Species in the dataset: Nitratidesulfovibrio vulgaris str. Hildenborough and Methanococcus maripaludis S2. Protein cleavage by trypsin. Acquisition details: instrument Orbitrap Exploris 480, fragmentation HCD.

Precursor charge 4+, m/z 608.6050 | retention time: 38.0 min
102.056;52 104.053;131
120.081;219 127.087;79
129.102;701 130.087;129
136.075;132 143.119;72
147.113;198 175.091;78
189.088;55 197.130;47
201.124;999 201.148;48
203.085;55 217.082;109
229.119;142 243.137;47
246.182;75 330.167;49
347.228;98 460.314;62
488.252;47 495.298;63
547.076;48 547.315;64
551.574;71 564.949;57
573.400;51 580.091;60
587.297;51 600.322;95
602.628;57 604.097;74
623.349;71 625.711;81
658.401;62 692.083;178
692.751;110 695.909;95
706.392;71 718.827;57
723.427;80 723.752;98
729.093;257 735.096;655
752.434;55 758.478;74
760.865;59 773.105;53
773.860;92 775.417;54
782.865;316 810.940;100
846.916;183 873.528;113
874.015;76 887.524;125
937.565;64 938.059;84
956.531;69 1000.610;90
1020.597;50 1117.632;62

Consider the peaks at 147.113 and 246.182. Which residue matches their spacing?
The residue matching the gap of 99.069 is valine (V), residue mass 99.068.

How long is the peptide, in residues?
Residues: 21.

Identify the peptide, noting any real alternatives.
DIETVKEILKQNGFDKIITVK, near certain

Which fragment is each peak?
{"102.056": "imm(E)", "120.081": "imm(F)", "129.102": "y1-H2O", "130.087": "y1-NH3", "147.113": "y1", "201.124": "a2", "229.119": "b2", "243.137": "internal IE", "246.182": "y2", "330.167": "a3", "347.228": "y3", "460.314": "y4", "551.574": "y19^4", "573.400": "y5", "604.097": "parent-H2O^4", "623.349": "y11-NH3^2", "658.401": "y17^3", "692.083": "y18^3", "695.909": "y12^2", "706.392": "b12^2", "735.096": "y19^3", "937.565": "y16^2", "938.059": "y16^2 iso1", "1117.632": "y10-NH3"}